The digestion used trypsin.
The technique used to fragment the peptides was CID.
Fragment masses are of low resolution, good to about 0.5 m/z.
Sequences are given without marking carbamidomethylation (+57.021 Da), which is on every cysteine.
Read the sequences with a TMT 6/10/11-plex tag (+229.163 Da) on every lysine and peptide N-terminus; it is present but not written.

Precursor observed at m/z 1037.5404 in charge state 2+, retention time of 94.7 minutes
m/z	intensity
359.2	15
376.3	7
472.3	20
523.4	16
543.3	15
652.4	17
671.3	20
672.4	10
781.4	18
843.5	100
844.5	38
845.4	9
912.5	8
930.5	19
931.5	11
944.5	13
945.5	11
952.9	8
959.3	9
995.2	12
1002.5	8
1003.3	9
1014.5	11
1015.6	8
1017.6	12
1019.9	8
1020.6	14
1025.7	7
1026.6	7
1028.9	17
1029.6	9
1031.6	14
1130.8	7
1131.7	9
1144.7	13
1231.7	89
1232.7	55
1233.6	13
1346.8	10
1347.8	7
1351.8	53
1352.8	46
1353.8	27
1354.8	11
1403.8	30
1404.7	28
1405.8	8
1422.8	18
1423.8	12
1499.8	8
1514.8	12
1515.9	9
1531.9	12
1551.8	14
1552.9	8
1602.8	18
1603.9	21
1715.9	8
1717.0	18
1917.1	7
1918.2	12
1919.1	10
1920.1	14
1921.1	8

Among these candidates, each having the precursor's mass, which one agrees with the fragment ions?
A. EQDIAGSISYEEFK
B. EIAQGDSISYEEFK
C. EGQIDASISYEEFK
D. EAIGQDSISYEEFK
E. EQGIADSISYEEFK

B.

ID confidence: 99%
What each peak is:
359.2  b1
376.3  y1
472.3  b2
523.4  y2
543.3  b3
652.4  y3
671.3  b4
672.4  b4 iso1
781.4  y4
843.5  b6
844.5  b6 iso1
912.5  b7-H2O
930.5  b7
931.5  b7 iso1
944.5  y5
1014.5  y6-NH3
1025.7  b8-H2O
1028.9  parent-H2O²⁺
1031.6  y6
1130.8  b9
1144.7  y7
1231.7  y8
1232.7  y8 iso1
1346.8  y9
1347.8  y9 iso1
1403.8  y10
1422.8  b11
1423.8  b11 iso1
1514.8  y11-NH3
1515.9  y11-NH3 iso1
1531.9  y11
1551.8  b12
1552.9  b12 iso1
1602.8  y12
1603.9  y12 iso1
1715.9  y13